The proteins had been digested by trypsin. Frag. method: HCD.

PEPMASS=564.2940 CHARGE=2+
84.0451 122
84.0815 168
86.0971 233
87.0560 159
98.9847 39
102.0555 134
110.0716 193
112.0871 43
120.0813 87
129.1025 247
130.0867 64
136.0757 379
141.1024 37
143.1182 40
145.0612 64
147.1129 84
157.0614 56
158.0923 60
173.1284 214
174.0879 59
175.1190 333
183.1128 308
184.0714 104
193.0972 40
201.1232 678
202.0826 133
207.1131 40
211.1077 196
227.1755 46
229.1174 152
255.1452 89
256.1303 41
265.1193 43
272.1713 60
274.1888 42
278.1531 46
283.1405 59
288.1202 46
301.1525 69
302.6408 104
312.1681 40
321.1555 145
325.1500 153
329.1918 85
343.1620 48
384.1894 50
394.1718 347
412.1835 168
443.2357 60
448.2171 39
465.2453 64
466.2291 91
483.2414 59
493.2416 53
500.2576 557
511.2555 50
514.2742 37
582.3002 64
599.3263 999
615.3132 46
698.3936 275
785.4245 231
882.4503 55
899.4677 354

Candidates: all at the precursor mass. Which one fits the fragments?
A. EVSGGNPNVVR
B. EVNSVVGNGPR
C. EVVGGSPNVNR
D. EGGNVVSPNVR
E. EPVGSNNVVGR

Which one? B, EVNSVVGNGPR. Matched b and y ions stand at 5 for A, 11 for B, 4 for C, 2 for D and 1 for E.

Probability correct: 99%
Fragment annotation: y(1) (175.12) | y(2) (272.17) | y(3) (329.19) | y(4) (443.24) | y(5) (500.26) | y(6) (599.33) | y(7) (698.39) | y(8) (785.42) | y(9) (899.47) | b(2) (229.12) | b(3) (343.16) | y(1)-NH3 (158.09) | y(2)-NH3 (255.15) | y(3)-NH3 (312.17) | y(6)-NH3 (582.30) | y(9)-NH3 (882.45) | b(2)-H2O (211.11) | b(3)-H2O (325.15) | b(4)-H2O (412.18) | b(5)-H2O (511.26) | a(1) (102.06) | a(2) (201.12) | internal NS-CO (174.09) | internal NS-H2O (184.07) | internal NS (202.08) | internal VNS-H2O (283.14) | internal VNS (301.15) | imm E-H2O (84.05) | imm N (87.06) | imm R-NH3 (112.09)